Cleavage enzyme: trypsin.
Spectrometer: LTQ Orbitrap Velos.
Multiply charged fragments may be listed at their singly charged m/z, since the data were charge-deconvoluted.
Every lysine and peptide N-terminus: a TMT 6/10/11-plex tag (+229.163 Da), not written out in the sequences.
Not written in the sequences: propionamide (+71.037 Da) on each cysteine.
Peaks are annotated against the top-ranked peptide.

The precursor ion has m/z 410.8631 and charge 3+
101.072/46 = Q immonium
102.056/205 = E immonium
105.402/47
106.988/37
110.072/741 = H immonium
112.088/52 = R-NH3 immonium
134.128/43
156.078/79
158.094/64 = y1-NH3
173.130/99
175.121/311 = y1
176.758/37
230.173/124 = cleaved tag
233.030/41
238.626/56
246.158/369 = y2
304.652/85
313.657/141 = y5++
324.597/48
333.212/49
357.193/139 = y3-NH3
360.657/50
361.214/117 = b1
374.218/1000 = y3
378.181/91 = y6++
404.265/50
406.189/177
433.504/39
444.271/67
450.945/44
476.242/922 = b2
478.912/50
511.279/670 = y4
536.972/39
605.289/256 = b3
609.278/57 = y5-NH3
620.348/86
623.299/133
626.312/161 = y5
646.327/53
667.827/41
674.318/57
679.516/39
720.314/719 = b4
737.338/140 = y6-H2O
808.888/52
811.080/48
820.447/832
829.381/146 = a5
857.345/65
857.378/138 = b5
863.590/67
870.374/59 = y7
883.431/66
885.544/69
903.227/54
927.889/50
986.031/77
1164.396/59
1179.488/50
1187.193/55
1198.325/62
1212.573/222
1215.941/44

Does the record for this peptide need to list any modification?
Yes. On the peptide: deamidation on N4.

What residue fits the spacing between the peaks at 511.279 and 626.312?
The match is asparagine (N) with deamidation: gap 115.033, residue mass 115.027.

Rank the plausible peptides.
MDEN(+0.98)HQAR
ID confidence: 0.99
Competing matches: none

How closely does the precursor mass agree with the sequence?
The m/z should be 410.8627 in theory, so the error is +1.1 ppm.

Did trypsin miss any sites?
The peptide contains none.

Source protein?
Protein-arginine deiminase type-2 (Padi2, Q08642), residues 583 to 590.

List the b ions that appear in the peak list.
b1, b2, b3, b4 and b5.